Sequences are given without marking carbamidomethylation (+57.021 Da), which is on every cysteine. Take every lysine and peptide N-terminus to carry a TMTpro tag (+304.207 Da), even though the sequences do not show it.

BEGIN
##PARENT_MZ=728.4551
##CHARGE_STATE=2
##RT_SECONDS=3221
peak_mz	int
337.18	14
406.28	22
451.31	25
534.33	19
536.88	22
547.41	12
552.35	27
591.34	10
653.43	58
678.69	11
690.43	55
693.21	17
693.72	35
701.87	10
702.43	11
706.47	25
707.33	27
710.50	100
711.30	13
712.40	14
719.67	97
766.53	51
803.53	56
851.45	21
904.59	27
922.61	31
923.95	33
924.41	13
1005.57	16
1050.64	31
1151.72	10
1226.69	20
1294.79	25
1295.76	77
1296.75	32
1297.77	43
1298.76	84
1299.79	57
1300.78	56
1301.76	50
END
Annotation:
406.28	b1
451.31	y1
534.33	b2
552.35	y2
591.34	b3
653.43	y3
690.43	b4
719.67	parent-18(2+)
766.53	y4
803.53	b5
904.59	b6
922.61	y6
1005.57	b7
1050.64	y7
Call: TQGVITTK (confidence 99%)
Formula: C52[13C]14H116N12[15N]4O19; Error: +0.2 ppm; Explained intensity: 39%; Cleavages seen: 7 of 7; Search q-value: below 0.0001; Source protein: 4-hydroxy-tetrahydrodipicolinate synthase (dapA, A0A291QGG1); Residues whose order the peaks leave open: none

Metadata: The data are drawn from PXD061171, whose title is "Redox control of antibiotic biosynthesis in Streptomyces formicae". Origin (species): Streptomyces formicae. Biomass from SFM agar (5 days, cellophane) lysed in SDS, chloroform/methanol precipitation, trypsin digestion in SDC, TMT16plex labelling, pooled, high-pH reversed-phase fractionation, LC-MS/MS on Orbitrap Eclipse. Sample details: material: whole-cell biomass; medium: SFM agar; time: 5 days growth. The digest was prepared with trypsin. Acquisition details: instrument Orbitrap Eclipse, fragmentation CID. Fragment tolerance: 0.5 m/z.